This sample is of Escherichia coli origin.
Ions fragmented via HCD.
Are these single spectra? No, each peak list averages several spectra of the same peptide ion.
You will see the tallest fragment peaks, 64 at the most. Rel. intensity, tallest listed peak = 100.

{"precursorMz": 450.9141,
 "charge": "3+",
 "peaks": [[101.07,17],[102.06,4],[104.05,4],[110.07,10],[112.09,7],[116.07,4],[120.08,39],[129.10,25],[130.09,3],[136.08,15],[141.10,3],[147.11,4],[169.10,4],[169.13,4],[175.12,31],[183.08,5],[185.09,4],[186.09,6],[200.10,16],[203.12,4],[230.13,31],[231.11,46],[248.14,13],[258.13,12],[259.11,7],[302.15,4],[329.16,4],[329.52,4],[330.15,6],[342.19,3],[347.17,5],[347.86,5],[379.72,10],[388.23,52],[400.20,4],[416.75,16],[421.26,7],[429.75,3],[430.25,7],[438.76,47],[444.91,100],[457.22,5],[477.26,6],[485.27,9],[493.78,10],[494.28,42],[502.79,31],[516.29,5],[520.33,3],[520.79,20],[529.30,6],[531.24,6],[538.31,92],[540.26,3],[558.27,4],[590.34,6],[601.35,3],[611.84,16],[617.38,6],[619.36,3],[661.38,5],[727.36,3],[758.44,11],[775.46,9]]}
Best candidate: QFAQTPALYRR 99%
Mods: none; Formula: C61H95N19O16; Share of listed intensity explained: 67%; Cleavages seen: 6 of 10; Protein match: Right origin-binding protein (rob, P0ACI0); Residues: 95-105; Protein's organism: Escherichia coli; Order taken from the database: P6-R10
Fragment matches: a1 101.07, Imm-R-17 112.09, Imm-F 120.08, Imm-Y 136.08, int(PA-28) 141.10, int(PA) 169.10, y1 175.12, int(AQ) 200.10, a2 248.14, b2-18 258.13, b2-17 259.11, b3-18 329.16, b3-17 330.15, b3 347.17, y6-17(2+) 379.72, y6(2+) 388.23, y7-18(2+) 429.75, y7-17(2+) 430.25, y7(2+) 438.76, parent-18(3+) 444.91, b4-18 457.22, y3-17 477.26, y8-18(2+) 493.78, y8(2+) 502.79, y9-18(2+) 529.30, y9(2+) 538.31, b5-18 558.27, y4-17 590.34, int(PALYR) 601.35, y10(2+) 611.84, y5-17 661.38, y6-17 758.44, y6 775.46